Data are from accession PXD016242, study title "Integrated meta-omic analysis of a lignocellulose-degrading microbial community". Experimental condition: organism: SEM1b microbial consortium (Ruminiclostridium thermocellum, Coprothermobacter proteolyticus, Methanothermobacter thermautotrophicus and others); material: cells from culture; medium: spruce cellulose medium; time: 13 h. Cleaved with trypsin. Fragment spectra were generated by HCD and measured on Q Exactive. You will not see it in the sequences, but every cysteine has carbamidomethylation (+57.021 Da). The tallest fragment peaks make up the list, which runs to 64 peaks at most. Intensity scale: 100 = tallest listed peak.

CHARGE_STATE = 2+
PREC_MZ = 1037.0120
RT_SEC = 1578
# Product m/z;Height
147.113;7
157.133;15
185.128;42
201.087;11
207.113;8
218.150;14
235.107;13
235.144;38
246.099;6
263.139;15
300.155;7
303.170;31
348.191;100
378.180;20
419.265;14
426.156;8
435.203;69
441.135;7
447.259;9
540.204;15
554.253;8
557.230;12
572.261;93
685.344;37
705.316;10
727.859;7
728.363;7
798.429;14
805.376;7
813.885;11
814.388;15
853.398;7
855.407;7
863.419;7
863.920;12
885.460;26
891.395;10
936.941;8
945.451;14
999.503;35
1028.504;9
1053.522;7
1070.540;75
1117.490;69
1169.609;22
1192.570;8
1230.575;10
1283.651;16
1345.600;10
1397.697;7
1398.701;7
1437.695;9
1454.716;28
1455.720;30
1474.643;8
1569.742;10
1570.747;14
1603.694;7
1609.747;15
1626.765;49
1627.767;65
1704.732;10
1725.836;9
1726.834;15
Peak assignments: y1 147.113; a2 157.133; b2 185.128; internal-AY-CO 207.113; y2 218.150; internal-AY 235.107; internal-YV-CO 235.144; internal-YV 263.139; b3 348.191; y3 378.180; a4 419.265; internal-HGCA 426.156; y4 435.203; b4 447.259; y5 572.261; y6 685.344; y14++ 727.859; y14++ isotope 728.363; y7 798.429; y16-NH3++ 805.376; y16++ 813.885; y16++ isotope 814.388; y17++ 863.419; y17++ isotope 863.920; y8 885.460; y9 999.503; precursor-NH3++ 1028.504; y10-NH3 1053.522; y10 1070.540; y11 1169.609; y12 1283.651; y13 1397.697; y13 isotope 1398.701; y14-NH3 1437.695; y14 1454.716; y14 isotope 1455.720; y15 1569.742; y15 isotope 1570.747; y16-NH3 1609.747; y16 1626.765; y16 isotope 1627.767; y17 1725.836; y17 isotope 1726.834
Candidate: LAYVGDGNNVANSLLHGCAK
Chance of being right: 0.99
Modified residues: only the fixed ones
Elemental formula: C88H141N27O29S
Theoretical neutral mass: 2072.0109 Da
Matched intensity: 79%
From protein: Ornithine carbamoyltransferase (Cthe_1869, A3DGL1)
Residues: 152-171
Organism: Acetivibrio thermocellus
Measured neutral mass: 2072.009 Da